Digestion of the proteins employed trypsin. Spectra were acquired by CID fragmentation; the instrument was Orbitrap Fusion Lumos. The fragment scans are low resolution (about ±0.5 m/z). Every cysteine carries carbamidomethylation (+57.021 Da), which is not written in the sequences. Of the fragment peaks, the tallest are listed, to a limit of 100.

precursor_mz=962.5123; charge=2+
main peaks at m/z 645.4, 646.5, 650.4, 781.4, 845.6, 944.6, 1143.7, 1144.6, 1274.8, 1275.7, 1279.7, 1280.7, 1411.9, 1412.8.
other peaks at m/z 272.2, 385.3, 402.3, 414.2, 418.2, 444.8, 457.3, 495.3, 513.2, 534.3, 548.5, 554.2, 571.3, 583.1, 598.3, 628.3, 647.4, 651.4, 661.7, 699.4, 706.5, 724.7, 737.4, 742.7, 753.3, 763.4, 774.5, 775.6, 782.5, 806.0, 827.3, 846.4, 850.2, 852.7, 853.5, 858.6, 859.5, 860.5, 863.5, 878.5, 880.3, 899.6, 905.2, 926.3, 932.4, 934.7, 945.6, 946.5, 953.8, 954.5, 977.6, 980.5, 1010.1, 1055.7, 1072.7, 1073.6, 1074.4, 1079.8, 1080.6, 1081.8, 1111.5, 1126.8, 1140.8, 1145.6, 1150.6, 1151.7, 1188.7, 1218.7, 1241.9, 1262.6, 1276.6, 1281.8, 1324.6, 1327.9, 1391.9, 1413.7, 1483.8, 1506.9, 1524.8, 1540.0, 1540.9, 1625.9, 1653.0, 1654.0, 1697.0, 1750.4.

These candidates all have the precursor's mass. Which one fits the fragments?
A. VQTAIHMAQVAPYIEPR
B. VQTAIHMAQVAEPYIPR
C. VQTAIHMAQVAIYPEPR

Candidate B, VQTAIHMAQVAEPYIPR.

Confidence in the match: 0.99
Peaks accounted for: 272.2 (y2); 385.3 (y3); 495.3 (b5-H2O); 548.5 (y4); 645.4 (y5); 646.5 (y5 isotope); 650.4 (b6); 651.4 (b6 isotope); 706.5 (y12++); 763.4 (b7-H2O); 774.5 (y6); 775.6 (y6 isotope); 781.4 (b7); 782.5 (b7 isotope); 845.6 (y7); 846.4 (y7 isotope); 852.7 (b8); 853.5 (b8 isotope); 944.6 (y8); 945.6 (y8 isotope); 953.8 (precursor-H2O++); 980.5 (b9); 1055.7 (y9-NH3); 1072.7 (y9); 1073.6 (y9 isotope); 1079.8 (b10); 1143.7 (y10); 1144.6 (y10 isotope); 1150.6 (b11); 1262.6 (b12-NH3); 1274.8 (y11); 1275.7 (y11 isotope); 1279.7 (b12); 1280.7 (b12 isotope); 1411.9 (y12); 1412.8 (y12 isotope); 1506.9 (y13-H2O); 1524.8 (y13); 1540.0 (b14); 1540.9 (b14 isotope); 1653.0 (b15); 1654.0 (b15 isotope); 1697.0 (y15)